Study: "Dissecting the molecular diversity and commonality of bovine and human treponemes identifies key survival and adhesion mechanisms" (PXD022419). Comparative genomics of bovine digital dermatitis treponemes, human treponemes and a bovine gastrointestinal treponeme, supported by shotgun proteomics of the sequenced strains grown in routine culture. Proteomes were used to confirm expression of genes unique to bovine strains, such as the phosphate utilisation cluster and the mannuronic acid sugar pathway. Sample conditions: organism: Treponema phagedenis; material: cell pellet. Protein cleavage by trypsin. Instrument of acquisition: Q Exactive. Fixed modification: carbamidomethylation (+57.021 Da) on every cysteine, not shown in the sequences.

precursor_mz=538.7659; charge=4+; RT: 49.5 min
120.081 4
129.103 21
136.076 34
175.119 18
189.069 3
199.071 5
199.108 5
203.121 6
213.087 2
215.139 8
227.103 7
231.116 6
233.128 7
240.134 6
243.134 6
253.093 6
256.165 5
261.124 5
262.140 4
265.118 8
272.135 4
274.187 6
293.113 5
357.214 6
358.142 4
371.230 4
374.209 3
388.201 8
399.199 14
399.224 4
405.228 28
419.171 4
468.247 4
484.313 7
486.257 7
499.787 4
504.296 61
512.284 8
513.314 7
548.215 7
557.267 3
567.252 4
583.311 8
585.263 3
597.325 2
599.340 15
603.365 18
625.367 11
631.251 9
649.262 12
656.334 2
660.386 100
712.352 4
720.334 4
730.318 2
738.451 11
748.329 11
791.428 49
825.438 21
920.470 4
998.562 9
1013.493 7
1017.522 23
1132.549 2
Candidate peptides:
1. DRM(ox)ETVYENPYILIHDK - 0.99
Mods: oxidation on M3 | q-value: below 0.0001 | Precursor neutral mass: 2151.034 Da | Order not fixed by the main ion series: D1-R2, Y7-N9, P10-Y11, D16-K17
Peak assignments:
mz,ion
129.103,y1-H2O
136.076,imm(Y)
262.140,y2
272.135,b2
374.209,PYI internal
399.199,y3
419.171,b3
499.787,y8²⁺
512.284,y4
548.215,b4
585.263,b5-CH4SO
625.367,y5
631.251,b5-H2O
649.262,b5
720.334,a6
730.318,b6-H2O
738.451,y6
748.329,b6
998.562,y8